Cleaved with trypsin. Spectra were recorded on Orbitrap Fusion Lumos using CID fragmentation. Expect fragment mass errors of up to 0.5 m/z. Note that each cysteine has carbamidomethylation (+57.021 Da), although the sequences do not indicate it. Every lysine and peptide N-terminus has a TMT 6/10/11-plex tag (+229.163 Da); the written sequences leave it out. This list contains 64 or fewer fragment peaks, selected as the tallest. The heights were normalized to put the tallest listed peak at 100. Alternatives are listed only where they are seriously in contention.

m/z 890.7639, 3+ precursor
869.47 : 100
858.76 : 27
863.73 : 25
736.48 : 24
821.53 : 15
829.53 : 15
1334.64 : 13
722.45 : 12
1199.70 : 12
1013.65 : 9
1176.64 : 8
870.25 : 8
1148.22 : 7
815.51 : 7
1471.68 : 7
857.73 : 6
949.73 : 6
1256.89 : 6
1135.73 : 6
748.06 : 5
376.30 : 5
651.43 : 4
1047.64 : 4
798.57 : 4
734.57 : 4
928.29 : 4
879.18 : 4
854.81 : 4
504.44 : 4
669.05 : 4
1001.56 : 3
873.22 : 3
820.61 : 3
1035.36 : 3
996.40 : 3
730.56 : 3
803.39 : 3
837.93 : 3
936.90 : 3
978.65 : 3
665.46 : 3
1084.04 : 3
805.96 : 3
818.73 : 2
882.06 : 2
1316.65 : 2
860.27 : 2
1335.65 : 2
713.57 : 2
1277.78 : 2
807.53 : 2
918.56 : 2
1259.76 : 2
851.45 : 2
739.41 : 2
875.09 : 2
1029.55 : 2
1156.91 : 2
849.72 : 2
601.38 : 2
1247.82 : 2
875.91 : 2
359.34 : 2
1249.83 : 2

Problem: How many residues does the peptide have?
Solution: Number of residues: 18.

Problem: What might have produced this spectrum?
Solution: ELEETSEETGHWQSM(+15.99)FQK (secure)

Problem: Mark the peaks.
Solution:
376.30  y1+
504.44  y2+
651.43  y3+
798.57  y4+
1013.65  y6+
1199.70  y7+
669.05  y8++
748.06  y10++
601.38  b3+
730.56  b4+
918.56  b6+
1047.64  b7+
1176.64  b8+
1334.64  b10+
1471.68  b11+
736.48  b11++
829.53  b12++
1084.04  b16++
1316.65  b10-H2O+
1001.56  b15-H2O++
1335.65  b10+ M+1